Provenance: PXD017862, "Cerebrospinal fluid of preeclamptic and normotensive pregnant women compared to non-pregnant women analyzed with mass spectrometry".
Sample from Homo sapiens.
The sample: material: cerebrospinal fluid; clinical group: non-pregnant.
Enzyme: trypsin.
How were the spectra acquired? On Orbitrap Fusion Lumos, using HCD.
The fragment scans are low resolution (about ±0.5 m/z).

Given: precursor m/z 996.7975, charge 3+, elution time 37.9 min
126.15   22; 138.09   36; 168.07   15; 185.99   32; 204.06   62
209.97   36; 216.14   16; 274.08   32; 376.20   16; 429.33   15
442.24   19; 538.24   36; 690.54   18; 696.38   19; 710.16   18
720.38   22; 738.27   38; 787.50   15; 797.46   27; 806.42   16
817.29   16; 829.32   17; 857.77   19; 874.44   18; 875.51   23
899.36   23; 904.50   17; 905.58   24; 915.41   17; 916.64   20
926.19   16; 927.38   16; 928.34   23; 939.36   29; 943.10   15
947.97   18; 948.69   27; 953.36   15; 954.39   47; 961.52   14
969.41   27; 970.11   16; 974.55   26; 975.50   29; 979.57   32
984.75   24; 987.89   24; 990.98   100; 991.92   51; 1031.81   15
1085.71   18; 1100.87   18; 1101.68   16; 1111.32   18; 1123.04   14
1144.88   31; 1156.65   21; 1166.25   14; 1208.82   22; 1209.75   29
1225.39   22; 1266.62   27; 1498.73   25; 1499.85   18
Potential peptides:
1. SRWQEGNVFSCSVMHEALHNHYTQK [98%]
Formula: C129H190N40O39S2 | Monoisotopic mass: 2987.3555 Da | Intensity explained: 24% | Species: Homo sapiens
Peaks accounted for: 138.09 is y2++, 376.20 is y3, 797.46 is b14-H2O++, 806.42 is b14++, 899.36 is y15++, 905.58 is b23+++, 939.36 is b16++ or b8-H2O, 943.10 is y16++, 990.98 is prec-H2O+++, 1031.81 is b18++, 1111.32 is y9, 1123.04 is y19++, 1225.39 is b21++, 1266.62 is a11